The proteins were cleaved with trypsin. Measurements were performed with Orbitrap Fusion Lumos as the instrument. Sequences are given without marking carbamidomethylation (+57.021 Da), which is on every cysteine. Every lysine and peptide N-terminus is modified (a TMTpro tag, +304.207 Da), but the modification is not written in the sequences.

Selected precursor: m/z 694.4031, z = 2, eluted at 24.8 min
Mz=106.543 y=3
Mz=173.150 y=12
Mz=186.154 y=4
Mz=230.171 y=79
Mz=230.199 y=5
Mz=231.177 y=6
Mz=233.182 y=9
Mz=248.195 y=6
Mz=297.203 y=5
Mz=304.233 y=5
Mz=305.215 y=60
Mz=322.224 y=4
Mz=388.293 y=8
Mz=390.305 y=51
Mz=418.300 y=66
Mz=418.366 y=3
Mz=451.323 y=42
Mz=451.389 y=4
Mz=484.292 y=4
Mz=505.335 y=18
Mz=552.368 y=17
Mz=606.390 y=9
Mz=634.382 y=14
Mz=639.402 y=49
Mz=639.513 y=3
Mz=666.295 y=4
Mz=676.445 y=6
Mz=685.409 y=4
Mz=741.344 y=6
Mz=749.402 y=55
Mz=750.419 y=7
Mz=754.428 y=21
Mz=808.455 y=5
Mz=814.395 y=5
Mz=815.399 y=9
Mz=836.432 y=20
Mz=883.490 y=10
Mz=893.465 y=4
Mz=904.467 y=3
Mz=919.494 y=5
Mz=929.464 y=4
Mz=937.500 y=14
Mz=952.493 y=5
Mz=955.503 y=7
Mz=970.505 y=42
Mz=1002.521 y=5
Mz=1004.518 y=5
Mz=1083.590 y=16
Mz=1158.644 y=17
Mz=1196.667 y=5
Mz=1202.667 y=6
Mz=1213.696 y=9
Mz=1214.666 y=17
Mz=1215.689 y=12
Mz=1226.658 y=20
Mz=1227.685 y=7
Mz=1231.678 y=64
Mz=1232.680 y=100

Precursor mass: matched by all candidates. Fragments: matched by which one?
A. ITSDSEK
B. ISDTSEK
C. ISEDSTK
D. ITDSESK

Result: C, ISEDSTK. b and y ions matched: 4 for A, 4 for B, 10 for C and 5 for D.

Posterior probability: 99%
Annotation: 305.22 cleaved tag | 390.31 a1 | 418.30 b1 | 451.32 y1 | 505.34 b2 | 552.37 y2 | 606.39 a3 | 634.38 b3 | 639.40 y3 | 749.40 b4 | 754.43 y4 | 836.43 b5 | 952.49 y6-H2O | 970.51 y6